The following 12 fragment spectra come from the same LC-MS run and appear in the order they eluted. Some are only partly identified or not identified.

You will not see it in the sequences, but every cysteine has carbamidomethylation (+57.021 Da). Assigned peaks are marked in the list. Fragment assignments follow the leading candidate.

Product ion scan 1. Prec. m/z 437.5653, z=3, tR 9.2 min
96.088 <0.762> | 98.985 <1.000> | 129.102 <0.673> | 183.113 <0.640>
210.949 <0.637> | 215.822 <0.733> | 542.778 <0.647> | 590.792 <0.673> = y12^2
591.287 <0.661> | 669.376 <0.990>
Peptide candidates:
  KTPASSTSSSSIR with an M+2 precursor | 50%

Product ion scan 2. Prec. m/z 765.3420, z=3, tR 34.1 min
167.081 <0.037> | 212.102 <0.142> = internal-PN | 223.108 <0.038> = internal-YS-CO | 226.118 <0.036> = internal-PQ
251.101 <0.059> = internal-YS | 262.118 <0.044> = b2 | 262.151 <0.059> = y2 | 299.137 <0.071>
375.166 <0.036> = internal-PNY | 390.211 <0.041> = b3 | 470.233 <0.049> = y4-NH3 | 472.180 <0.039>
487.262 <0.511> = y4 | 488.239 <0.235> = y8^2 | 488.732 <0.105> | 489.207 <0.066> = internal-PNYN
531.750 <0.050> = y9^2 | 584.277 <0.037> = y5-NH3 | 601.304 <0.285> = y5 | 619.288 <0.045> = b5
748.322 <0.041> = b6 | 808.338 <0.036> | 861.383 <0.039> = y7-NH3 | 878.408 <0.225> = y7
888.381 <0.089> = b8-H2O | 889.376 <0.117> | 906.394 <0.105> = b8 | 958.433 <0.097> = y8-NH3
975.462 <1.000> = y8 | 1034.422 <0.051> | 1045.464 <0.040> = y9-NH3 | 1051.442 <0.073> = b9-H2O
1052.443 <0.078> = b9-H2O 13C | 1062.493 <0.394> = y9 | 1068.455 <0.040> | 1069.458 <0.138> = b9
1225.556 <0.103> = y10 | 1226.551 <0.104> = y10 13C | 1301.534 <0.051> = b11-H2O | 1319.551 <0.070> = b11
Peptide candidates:
  FNKNN[+0.9840]EGTYYSPNYNPQSR | 50%
  FNKN[+0.9840]NEGTYYSPNYNPQSR | 40%

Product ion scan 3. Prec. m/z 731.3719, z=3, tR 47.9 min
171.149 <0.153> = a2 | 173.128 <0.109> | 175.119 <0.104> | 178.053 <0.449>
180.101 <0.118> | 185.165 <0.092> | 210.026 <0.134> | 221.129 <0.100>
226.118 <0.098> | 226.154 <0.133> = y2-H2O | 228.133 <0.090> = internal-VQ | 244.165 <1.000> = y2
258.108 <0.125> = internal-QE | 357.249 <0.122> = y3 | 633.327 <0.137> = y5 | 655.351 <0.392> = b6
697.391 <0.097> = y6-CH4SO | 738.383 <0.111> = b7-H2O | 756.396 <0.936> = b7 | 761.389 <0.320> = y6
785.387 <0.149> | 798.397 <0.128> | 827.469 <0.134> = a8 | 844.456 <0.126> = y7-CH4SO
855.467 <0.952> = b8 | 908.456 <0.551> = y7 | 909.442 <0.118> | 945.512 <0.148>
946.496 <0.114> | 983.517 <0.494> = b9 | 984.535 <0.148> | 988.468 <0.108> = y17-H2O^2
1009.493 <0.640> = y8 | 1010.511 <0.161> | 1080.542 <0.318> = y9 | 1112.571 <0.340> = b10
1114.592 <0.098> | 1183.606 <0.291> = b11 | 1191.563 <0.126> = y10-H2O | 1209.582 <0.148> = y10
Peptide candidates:
  VVNRAN[+0.9840]TVQEATFQM[+15.9949]ELPK | 65%
  VVN[+0.9840]RANTVQEATFQM[+15.9949]ELPK | 30%

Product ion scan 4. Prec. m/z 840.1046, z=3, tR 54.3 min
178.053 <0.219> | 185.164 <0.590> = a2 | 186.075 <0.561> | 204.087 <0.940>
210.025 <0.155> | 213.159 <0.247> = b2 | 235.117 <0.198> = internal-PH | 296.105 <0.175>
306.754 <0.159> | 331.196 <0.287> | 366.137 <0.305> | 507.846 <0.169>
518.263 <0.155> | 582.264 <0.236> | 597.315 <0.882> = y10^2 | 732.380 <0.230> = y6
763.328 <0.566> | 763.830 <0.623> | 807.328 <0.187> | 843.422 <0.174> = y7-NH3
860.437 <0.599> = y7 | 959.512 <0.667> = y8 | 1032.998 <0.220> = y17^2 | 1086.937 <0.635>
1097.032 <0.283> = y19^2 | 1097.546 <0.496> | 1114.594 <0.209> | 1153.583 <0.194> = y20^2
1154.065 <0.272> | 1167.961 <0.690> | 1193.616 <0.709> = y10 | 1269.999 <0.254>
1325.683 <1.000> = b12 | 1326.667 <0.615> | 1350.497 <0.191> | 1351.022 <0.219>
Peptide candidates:
  VILGAHQEVNLEPHVQEIEVSR + a sodium ion in place of a proton (+21.982 Da) (site open) | 40%

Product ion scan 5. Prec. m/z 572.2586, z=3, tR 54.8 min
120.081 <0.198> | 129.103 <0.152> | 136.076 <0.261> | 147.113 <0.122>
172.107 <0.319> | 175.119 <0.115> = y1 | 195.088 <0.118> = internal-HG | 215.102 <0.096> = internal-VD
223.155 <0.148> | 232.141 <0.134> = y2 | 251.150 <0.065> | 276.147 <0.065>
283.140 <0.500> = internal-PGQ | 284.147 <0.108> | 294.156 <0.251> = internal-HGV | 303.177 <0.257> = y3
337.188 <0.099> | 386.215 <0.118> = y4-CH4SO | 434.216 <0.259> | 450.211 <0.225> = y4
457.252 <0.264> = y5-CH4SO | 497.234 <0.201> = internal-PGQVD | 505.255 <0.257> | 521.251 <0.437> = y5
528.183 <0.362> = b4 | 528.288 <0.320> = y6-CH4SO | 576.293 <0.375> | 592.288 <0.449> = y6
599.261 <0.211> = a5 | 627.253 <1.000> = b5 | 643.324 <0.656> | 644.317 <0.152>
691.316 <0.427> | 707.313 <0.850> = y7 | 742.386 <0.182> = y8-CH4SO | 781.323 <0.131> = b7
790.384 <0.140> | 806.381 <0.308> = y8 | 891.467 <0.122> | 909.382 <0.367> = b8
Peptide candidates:
  DW[+31.9898]HGVPGQVDAAM[+15.9949]AGR | 85%
Bonds covered: 11 of 15 | Residues whose order the peaks leave open: D1-G4, P6-G7

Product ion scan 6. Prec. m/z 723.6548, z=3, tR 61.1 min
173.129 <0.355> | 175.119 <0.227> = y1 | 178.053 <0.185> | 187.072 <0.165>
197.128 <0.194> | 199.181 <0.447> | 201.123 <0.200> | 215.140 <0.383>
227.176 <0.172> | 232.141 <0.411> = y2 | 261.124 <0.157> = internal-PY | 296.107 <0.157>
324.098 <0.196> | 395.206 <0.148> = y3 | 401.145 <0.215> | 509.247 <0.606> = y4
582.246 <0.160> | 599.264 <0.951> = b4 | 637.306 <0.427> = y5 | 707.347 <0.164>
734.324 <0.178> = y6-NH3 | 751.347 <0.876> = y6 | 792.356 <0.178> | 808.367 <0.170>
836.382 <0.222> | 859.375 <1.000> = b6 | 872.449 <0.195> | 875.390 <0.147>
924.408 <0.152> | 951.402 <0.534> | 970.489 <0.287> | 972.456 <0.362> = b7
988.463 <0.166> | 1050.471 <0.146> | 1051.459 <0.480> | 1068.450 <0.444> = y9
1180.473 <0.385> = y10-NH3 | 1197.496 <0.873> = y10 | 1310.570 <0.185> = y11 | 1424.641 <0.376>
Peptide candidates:
  KCYFPYLEN[-17.0265]GYNQNYGR | 70%

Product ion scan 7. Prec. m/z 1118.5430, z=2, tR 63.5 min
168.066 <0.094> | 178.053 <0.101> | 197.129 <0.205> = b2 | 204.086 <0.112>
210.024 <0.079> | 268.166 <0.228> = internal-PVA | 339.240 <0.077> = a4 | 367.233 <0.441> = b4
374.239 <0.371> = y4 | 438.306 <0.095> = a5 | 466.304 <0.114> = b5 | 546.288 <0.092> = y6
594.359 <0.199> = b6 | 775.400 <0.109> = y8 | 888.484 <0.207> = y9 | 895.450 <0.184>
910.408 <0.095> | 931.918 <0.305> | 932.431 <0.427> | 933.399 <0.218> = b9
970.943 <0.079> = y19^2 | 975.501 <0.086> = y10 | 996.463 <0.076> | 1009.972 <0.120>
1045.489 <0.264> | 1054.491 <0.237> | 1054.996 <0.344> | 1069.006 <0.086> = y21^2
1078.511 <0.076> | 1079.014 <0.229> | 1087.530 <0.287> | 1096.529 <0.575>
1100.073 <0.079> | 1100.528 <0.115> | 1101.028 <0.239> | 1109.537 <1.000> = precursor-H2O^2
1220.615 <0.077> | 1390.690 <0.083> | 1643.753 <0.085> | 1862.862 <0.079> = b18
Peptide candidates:
  VPVAVQGEDTVQSLTQGDGVAK and a calcium ion in place of two protons (+37.947 Da), position not fixed by the fragments | 90%

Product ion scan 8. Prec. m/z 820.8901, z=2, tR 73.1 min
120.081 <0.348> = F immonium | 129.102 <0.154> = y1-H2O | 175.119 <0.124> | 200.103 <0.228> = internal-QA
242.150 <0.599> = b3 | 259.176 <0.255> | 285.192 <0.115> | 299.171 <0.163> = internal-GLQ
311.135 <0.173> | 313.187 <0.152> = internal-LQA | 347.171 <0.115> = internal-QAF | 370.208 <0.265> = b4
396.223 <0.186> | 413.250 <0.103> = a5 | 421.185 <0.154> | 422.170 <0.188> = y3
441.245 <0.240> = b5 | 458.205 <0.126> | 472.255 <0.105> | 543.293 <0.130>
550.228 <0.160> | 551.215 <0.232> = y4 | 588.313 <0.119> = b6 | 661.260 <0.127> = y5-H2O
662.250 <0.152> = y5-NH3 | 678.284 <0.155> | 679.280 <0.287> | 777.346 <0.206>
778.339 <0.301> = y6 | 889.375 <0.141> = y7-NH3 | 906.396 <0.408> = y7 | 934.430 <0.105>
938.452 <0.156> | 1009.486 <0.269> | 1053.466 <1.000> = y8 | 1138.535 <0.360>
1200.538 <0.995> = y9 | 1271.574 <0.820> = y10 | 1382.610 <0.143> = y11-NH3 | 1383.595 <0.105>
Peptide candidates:
  AGLQAFFQVQECN[+0.9840]K | 55%
  AGLQAFFQVQ[+0.9840]ECNK | 35%
  AGLQAFFQ[+0.9840]VQECNK | 5%

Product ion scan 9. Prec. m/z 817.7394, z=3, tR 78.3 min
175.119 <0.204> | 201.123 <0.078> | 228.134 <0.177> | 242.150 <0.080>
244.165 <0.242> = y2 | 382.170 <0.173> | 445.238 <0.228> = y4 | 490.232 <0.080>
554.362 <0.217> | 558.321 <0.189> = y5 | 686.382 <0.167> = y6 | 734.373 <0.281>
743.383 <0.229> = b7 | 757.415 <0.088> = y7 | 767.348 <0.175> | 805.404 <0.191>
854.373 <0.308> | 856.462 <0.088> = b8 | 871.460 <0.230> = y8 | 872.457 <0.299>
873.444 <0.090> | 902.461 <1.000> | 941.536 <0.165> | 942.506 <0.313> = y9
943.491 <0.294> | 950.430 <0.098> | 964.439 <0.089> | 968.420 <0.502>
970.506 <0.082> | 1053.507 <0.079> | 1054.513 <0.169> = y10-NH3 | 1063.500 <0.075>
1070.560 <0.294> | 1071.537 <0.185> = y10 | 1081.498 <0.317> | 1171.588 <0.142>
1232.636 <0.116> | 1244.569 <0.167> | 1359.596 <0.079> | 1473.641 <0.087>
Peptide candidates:
  GESKLEVLN[+0.9840]FDFQ[+0.9840]ANAQLSNPK | 35%
  GESKLEVLN[+0.9840]FDFQAN[+0.9840]AQLSNPK | 20%
  GESKLEVLNFDFQAN[+0.9840]AQLSNPK with an M+1 precursor | 15%
  GESKLEVLNFDFQ[+0.9840]AN[+0.9840]AQLSNPK | 10%

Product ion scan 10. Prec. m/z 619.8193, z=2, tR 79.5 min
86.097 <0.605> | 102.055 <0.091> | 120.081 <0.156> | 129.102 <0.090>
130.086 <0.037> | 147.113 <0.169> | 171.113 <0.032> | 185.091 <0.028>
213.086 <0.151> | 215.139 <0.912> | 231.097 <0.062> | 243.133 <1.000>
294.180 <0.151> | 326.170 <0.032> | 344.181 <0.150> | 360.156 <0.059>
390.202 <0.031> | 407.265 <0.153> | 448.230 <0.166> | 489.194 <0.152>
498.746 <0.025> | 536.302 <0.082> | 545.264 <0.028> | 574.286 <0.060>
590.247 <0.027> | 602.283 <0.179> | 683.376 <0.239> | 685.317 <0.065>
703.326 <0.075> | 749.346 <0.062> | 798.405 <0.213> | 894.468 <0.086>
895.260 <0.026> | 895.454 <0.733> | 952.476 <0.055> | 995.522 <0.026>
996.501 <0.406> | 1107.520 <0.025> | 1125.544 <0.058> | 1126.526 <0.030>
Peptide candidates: no reliable match

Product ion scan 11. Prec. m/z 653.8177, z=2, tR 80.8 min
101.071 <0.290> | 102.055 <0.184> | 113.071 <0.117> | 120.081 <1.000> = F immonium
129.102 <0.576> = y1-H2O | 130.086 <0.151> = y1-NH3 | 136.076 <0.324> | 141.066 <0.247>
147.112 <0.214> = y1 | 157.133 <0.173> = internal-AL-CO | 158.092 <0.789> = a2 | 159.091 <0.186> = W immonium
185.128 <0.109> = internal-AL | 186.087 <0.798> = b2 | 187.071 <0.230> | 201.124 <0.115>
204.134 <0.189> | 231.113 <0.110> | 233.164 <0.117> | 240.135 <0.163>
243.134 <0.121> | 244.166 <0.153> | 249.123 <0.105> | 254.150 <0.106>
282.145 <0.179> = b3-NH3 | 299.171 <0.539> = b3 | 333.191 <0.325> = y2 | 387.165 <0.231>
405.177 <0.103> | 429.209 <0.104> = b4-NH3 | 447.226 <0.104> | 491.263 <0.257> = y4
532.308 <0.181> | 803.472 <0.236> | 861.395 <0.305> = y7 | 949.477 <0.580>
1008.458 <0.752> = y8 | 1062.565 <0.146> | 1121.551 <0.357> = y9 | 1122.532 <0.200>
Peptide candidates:
  NALFCLD[-18.0106]SAWK | 85%
Bonds covered: 6 of 10 | Residues whose order the peaks leave open: N1-A2, C5-D7, S8-A9

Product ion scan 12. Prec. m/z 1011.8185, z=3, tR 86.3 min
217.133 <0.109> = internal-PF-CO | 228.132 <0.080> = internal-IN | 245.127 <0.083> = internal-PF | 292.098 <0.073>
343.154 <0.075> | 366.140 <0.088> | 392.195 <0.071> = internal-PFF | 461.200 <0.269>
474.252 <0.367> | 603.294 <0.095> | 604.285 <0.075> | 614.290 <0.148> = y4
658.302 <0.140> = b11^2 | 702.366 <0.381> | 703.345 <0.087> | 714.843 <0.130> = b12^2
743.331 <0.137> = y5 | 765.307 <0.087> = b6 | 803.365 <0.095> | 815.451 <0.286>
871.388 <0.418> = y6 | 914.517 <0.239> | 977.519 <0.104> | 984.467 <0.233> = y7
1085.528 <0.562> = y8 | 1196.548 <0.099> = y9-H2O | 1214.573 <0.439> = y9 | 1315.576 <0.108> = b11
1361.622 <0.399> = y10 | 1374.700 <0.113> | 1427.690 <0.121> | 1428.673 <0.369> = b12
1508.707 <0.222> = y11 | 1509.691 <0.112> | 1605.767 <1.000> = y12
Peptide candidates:
  YDKNQ[+0.9840]DVHSINLPFFETLQEYFER | 45%
  YDKN[+0.9840]QDVHSINLPFFETLQEYFER | 35%

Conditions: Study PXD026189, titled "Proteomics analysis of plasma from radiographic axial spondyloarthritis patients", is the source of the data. Sample: Homo sapiens. The sample: material: depleted plasma; treatment: adalimumab; clinical group: axial spondyloarthritis, responder. Peptides were produced with trypsin as the protease. For these measurements the instrument was Q Exactive HF.